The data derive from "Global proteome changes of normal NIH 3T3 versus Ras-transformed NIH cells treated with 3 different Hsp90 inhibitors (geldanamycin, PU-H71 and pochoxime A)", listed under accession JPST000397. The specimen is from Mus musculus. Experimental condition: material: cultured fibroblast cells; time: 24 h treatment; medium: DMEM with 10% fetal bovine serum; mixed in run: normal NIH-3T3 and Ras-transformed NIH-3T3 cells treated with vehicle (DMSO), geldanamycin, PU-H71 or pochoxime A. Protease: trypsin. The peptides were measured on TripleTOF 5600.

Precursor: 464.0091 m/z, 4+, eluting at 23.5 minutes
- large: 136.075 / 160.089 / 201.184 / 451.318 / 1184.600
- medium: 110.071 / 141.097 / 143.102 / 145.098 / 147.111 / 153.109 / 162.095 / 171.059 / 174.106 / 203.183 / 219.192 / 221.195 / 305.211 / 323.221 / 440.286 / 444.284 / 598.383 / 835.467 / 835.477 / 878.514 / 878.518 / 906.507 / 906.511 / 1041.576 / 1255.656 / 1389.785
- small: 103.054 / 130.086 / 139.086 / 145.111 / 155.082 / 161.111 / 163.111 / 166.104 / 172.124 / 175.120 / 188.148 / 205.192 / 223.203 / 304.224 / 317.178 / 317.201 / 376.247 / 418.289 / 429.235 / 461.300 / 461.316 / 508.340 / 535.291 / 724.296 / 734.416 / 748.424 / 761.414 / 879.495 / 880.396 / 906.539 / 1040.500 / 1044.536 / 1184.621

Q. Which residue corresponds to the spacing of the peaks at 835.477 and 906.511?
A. That is a gap of 71.034, so it matches alanine (A) (residue mass 71.037).

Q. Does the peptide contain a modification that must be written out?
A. Yes. To report: an iTRAQ 8-plex tag on the N-terminus and an iTRAQ 8-plex tag on K11.

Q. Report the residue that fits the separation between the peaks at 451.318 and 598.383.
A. The observed gap, 147.065, agrees with the residue mass of phenylalanine (F), 147.068.

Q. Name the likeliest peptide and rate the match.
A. [+304.2054]-RPGYGAYDAFK[+304.2054] 0.99

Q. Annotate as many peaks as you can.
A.
imm. Y	136.075
cleaved tag	305.211
y1	451.318
b1	461.316
b7++	535.291
y2	598.383
b4-NH3	761.414
b5	835.477
a6	878.518
b6	906.511
b8	1184.600
b9	1255.656

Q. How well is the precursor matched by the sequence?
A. Calc. m/z 464.0096, error -1.1 ppm.

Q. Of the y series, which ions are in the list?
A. y1 and y2.

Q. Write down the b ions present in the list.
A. b1, b5, b6, b7, b8 and b9.

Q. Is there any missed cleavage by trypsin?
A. No, none.